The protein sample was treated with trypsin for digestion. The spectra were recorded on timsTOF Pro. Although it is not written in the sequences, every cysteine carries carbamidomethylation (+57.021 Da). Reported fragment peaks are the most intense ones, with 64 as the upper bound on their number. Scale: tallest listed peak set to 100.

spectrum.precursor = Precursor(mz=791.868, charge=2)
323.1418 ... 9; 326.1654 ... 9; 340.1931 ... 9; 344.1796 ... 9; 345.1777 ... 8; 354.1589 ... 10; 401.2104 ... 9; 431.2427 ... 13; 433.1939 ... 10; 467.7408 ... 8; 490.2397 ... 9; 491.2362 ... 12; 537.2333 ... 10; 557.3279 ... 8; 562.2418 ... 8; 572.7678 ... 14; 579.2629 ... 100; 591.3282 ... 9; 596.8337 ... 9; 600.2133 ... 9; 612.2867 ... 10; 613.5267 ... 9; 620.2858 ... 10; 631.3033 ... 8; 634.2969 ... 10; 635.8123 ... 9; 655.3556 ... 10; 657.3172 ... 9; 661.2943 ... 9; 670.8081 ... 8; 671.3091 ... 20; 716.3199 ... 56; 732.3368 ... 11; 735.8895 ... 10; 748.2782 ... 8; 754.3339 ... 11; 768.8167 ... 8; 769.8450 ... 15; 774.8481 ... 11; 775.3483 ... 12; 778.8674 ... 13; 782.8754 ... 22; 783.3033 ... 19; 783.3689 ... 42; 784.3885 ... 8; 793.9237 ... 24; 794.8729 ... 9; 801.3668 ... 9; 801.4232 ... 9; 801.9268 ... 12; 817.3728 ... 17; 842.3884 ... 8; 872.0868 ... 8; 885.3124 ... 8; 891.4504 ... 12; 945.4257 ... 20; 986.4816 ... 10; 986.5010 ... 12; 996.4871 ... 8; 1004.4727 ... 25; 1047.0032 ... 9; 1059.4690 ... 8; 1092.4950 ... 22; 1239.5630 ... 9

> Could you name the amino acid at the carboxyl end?
Arginine (R).

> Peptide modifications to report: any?
Modifications to report: none.

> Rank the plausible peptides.
EITFFQTHPCFR
Est. probability: 99%

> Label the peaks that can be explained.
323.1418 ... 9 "n/a"; 326.1654 ... 9 "b3-H2O"; 340.1931 ... 9 "n/a"; 344.1796 ... 9 "b3"; 345.1777 ... 8 "n/a"; 354.1589 ... 10 "n/a"; 401.2104 ... 9 "n/a"; 431.2427 ... 13 "n/a"; 433.1939 ... 10 "n/a"; 467.7408 ... 8 "n/a"; 490.2397 ... 9 "n/a"; 491.2362 ... 12 "n/a"; 537.2333 ... 10 "n/a"; 557.3279 ... 8 "n/a"; 562.2418 ... 8 "y4-NH3"; 572.7678 ... 14 "n/a"; 579.2629 ... 100 "y4"; 591.3282 ... 9 "n/a"; 596.8337 ... 9 "n/a"; 600.2133 ... 9 "n/a"; 612.2867 ... 10 "n/a"; 613.5267 ... 9 "n/a"; 620.2858 ... 10 "y9 2+"; 631.3033 ... 8 "n/a"; 634.2969 ... 10 "n/a"; 635.8123 ... 9 "n/a"; 655.3556 ... 10 "n/a"; 657.3172 ... 9 "n/a"; 661.2943 ... 9 "n/a"; 670.8081 ... 8 "y10 2+"; 671.3091 ... 20 "n/a"; 716.3199 ... 56 "y5"; 732.3368 ... 11 "n/a"; 735.8895 ... 10 "n/a"; 748.2782 ... 8 "n/a"; 754.3339 ... 11 "n/a"; 768.8167 ... 8 "n/a"; 769.8450 ... 15 "n/a"; 774.8481 ... 11 "n/a"; 775.3483 ... 12 "n/a"; 778.8674 ... 13 "n/a"; 782.8754 ... 22 "prec-H2O 2+"; 783.3033 ... 19 "n/a"; 783.3689 ... 42 "prec-NH3 2+"; 784.3885 ... 8 "n/a"; 793.9237 ... 24 "n/a"; 794.8729 ... 9 "n/a"; 801.3668 ... 9 "n/a"; 801.4232 ... 9 "n/a"; 801.9268 ... 12 "n/a"; 817.3728 ... 17 "y6"; 842.3884 ... 8 "n/a"; 872.0868 ... 8 "n/a"; 885.3124 ... 8 "n/a"; 891.4504 ... 12 "n/a"; 945.4257 ... 20 "y7"; 986.4816 ... 10 "n/a"; 986.5010 ... 12 "n/a"; 996.4871 ... 8 "n/a"; 1004.4727 ... 25 "b8"; 1047.0032 ... 9 "n/a"; 1059.4690 ... 8 "n/a"; 1092.4950 ... 22 "y8"; 1239.5630 ... 9 "y9"

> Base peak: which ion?
It is y4 at m/z 579.2629: the last 4 residues (PCFR), charge 1+.

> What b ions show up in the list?
b3 and b8.

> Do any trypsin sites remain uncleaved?
None.

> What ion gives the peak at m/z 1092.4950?
The ion y8 accounts for m/z 1092.4950: the last 8 residues (FQTHPCFR), charge 1+.